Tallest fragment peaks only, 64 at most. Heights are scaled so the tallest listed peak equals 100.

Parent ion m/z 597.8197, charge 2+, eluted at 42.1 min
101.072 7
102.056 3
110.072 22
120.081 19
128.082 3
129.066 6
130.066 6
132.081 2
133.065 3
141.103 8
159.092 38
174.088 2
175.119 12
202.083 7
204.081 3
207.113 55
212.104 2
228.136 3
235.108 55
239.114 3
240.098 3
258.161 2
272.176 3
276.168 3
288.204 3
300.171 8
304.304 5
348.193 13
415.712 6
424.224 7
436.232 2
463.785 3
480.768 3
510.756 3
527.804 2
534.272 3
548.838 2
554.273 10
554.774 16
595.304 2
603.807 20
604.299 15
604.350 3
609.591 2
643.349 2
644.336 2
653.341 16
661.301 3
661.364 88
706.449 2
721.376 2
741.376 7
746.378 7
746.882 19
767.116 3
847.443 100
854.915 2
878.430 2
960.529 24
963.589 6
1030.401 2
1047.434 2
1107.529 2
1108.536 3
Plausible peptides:
- SFIWGSQLTR | secure
Calculated monoisotopic mass: 1193.6193 Da
Precursor error: +4.6 ppm
Protein's organism: Homo sapiens
Residues whose order the peaks leave open: S1-F2, G5-L8
Marked peaks:
101.072 7 immonium Q
102.056 3 unassigned
110.072 22 unassigned
120.081 19 immonium F
128.082 3 unassigned
129.066 6 unassigned
130.066 6 unassigned
132.081 2 unassigned
133.065 3 unassigned
141.103 8 unassigned
159.092 38 immonium W
174.088 2 unassigned
175.119 12 y1
202.083 7 unassigned
204.081 3 unassigned
207.113 55 a2
212.104 2 unassigned
228.136 3 unassigned
235.108 55 b2
239.114 3 unassigned
240.098 3 unassigned
258.161 2 unassigned
272.176 3 int(IW-CO)
276.168 3 y2
288.204 3 unassigned
300.171 8 int(IW)
304.304 5 unassigned
348.193 13 b3
415.712 6 y7-NH3 2+
424.224 7 y7 2+
436.232 2 unassigned
463.785 3 unassigned
480.768 3 y8 2+
510.756 3 unassigned
527.804 2 unassigned
534.272 3 b4
548.838 2 unassigned
554.273 10 unassigned
554.774 16 unassigned
595.304 2 unassigned
603.807 20 unassigned
604.299 15 unassigned
604.350 3 unassigned
609.591 2 unassigned
643.349 2 y6-H2O
644.336 2 y6-NH3
653.341 16 unassigned
661.301 3 unassigned
661.364 88 y6
706.449 2 unassigned
721.376 2 unassigned
741.376 7 unassigned
746.378 7 unassigned
746.882 19 unassigned
767.116 3 unassigned
847.443 100 y7
854.915 2 unassigned
878.430 2 unassigned
960.529 24 y8
963.589 6 unassigned
1030.401 2 unassigned
1047.434 2 unassigned
1107.529 2 unassigned
1108.536 3 unassigned

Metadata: The sample under study is from Homo sapiens. Conditions of this sample: strain: U2OS; material: cells; method: Q Exactive HF; fraction: F6. The protease used was trypsin. Fragmentation | HCD.